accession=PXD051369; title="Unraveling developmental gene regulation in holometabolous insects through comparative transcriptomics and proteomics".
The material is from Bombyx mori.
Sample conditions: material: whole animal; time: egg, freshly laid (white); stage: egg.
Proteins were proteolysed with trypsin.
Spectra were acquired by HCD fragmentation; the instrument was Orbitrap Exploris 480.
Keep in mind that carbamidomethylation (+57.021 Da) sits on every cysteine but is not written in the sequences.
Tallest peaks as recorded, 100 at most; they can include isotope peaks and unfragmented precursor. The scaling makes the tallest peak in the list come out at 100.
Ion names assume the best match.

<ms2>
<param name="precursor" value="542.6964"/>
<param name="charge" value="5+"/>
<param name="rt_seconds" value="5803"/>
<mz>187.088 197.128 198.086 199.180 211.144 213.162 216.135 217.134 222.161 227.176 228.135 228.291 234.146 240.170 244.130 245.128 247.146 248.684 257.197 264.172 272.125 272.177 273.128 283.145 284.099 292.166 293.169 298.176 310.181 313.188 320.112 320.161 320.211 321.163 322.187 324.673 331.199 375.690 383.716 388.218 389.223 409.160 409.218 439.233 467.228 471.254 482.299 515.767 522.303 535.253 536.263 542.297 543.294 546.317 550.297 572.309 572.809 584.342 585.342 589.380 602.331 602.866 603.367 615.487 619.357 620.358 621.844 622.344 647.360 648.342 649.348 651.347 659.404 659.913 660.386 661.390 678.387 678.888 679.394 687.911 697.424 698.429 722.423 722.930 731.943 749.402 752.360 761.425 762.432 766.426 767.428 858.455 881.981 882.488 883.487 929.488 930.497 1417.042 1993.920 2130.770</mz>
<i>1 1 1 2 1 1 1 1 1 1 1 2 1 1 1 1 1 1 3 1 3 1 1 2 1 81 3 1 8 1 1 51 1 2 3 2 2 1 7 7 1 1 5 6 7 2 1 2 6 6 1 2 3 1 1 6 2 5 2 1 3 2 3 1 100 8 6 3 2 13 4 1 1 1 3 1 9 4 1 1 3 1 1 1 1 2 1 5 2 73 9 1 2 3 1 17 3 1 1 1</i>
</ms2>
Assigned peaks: 234.146 is y2; 331.199 is y3; 388.218 is y4; 535.253 is y5; 648.342 is y6; 324.673 is y6 2+; 761.425 is y7; 257.197 is b2; 546.317 is b10 2+; 602.866 is b11 2+; 659.404 is b12 2+; 687.911 is b13 2+; 881.981 is b17 2+; 216.135 is y2-H2O; 313.188 is y3-H2O; 471.254 is y5-CH4SO; 584.342 is y6-CH4SO; 697.424 is y7-CH4SO; 929.488 is y8-H2O; 240.170 is b2-NH3; 722.423 is b14-H2O 2+; 389.223 is y4 iso1; 585.342 is y6-CH4SO iso1; 603.367 is b11 2+ iso1; 649.348 is y6 iso1; 698.429 is y7-CH4SO iso1; 722.930 is b14-H2O 2+ iso1; 762.432 is y7 iso1; 882.488 is b17 2+ iso1; 930.497 is y8-H2O iso1
Leading candidate: KKPVALLM[Oxidation]HGLLGSADDWLLM[Oxidation]GPSK (0.90)
Modified residues: oxidation on M8 and oxidation on M21
Chemical formula: C122H201N31O34S2
Explained intensity: 17%
Bonds covered: 12 of 24
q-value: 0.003
From protein: Egg-specific protein (693022, Q17219)
Observed mass: 2708.446 Da
Order not fixed by the main ion series: P3-G10, S14-D17, S24-K25